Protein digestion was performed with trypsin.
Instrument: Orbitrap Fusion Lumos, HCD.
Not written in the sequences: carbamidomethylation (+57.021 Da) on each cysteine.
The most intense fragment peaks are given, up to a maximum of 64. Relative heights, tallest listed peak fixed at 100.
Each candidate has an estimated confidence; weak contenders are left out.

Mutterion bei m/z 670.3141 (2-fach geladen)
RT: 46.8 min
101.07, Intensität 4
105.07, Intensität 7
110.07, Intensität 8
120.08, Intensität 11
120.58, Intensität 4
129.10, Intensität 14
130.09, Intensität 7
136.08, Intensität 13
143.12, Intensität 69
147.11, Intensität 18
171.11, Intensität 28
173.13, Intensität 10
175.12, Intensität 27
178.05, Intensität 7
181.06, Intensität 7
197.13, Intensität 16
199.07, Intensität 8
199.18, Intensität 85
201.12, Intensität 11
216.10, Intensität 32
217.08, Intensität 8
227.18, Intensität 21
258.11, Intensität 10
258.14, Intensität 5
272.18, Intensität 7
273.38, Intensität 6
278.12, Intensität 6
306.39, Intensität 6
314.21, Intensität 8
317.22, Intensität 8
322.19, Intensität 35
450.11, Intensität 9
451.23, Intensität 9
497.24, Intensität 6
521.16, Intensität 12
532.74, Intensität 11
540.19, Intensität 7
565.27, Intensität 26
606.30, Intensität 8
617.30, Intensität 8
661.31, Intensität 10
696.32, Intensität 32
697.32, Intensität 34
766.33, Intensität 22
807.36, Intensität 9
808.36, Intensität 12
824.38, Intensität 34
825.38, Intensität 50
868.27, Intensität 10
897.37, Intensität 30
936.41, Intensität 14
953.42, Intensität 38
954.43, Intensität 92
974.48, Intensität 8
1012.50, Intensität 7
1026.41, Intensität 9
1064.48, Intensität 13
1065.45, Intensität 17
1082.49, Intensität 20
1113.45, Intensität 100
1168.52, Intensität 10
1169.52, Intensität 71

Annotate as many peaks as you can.
y1+ +K = 147.11, y3+ +AV = 317.22, y5+ +CE = 606.30, y6+ +C = 766.33, y7+ +M = 897.37, y8+ +E = 1026.41, y9+ +S = 1113.45, b2+ +LI = 227.18, b3+ +S = 314.21, y1-H2O+ = 129.10, y1-NH3+ = 130.09, a2+ = 199.18, precursor-H2O++ = 661.31, int(CCE) = 450.11, int(CCEA) = 521.16

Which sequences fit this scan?
LISEMCCEAVK - almost certain
Likely also present: GISQEQMNEFR (2+, m/z 669.81): b2+ = 171.11, y1+ = 175.12, y2+ = 322.19, y4+ = 565.27, y5+ = 696.32, y6+ = 824.38, y7+ = 953.42, y9+ = 1168.52